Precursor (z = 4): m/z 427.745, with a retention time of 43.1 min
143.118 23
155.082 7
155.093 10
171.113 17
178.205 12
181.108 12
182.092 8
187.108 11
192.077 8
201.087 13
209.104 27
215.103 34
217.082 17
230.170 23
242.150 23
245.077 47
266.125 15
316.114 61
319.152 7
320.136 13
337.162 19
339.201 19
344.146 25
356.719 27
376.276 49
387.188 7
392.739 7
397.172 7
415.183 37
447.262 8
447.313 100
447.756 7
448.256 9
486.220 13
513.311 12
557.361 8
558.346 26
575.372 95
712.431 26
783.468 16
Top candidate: VDEAVAVLQAHQAK[+229.1629], very high, 99%
Calculated mass: 1706.9518 Da | Share of listed intensity explained: 85% | Backbone bonds with an ion: 8 of 13 | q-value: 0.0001 | Taxon: Mus musculus
Fragment assignments: 143.118 -> int AV-CO, 171.113 -> int AV, 181.108 -> int AH-CO, 187.108 -> a2+, 201.087 -> int EA, 209.104 -> int AH, 215.103 -> b2+, 217.082 -> int DE-CO, 230.170 -> tag ion, 242.150 -> int LQ, 245.077 -> int DE, 266.125 -> int HQ, 316.114 -> int DEA, 337.162 -> int QAH, 344.146 -> b3+, 356.719 -> y4++, 376.276 -> y1+, 387.188 -> a4+, 397.172 -> b4-H2O+, 415.183 -> b4+, 447.313 -> y2+, 447.756 -> y6-NH3++, 557.361 -> y3-H2O+, 558.346 -> y3-NH3+, 575.372 -> y3+, 712.431 -> y4+, 783.468 -> y5+

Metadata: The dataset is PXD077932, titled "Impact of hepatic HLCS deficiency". The sample was obtained from Mus musculus. The sample was digested using trypsin. Mass spectrometer: Orbitrap Fusion Lumos. Fragmentation method: HCD.